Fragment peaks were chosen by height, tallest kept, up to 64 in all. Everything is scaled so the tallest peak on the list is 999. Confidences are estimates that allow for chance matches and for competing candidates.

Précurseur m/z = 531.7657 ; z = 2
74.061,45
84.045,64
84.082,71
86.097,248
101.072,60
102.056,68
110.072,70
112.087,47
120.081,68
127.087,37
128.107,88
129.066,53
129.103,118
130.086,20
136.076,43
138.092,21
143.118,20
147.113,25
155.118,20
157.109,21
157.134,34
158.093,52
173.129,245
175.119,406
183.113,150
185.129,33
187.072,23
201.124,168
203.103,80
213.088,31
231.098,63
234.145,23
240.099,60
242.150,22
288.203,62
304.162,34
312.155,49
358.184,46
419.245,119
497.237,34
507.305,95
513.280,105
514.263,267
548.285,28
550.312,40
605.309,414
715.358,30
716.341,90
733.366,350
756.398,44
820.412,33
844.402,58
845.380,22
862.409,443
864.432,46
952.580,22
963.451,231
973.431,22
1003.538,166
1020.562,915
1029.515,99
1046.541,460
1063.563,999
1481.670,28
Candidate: VTEQGEMIR
How sure: secure
Also possible: -
Modified residues: none | Precursor mass error: -0.7 ppm | Matched intensity: 47% | Cleavages seen: 8 of 8 | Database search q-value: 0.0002 | Neutral mass: 1061.517 Da | Residues the ladder does not order: none
Ions assigned: imm(T) at 74.061, imm(E-H2O) at 84.045, imm(L/I) at 86.097, imm(Q) at 101.072, imm(E) at 102.056, imm(R-NH3) at 112.087, y1-H2O at 157.109, y1-NH3 at 158.093, a2 at 173.129, y1 at 175.119, b2-H2O at 183.113, internal GE at 187.072, b2 at 201.124, internal TE-CO at 203.103, internal TE-H2O at 213.088, internal TE at 231.098, y2 at 288.203, b3-H2O at 312.155, y6-H2O++ at 358.184, y3 at 419.245, b5-H2O at 497.237, y4 at 548.285, y5 at 605.309, y6-H2O at 715.358, y6-NH3 at 716.341, y6 at 733.366, y7-H2O at 844.402, y7-NH3 at 845.380, y7 at 862.409, y8 at 963.451

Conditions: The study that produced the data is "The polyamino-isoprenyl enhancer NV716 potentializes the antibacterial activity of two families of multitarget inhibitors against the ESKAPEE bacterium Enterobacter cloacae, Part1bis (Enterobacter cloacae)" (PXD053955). Derived from Enterobacter cloacae. Peptides were produced with trypsin as the protease. Instrument = Q Exactive Plus. These are deconvoluted peaks, so an ion of higher charge, the precursor included, can appear at its 1+ m/z.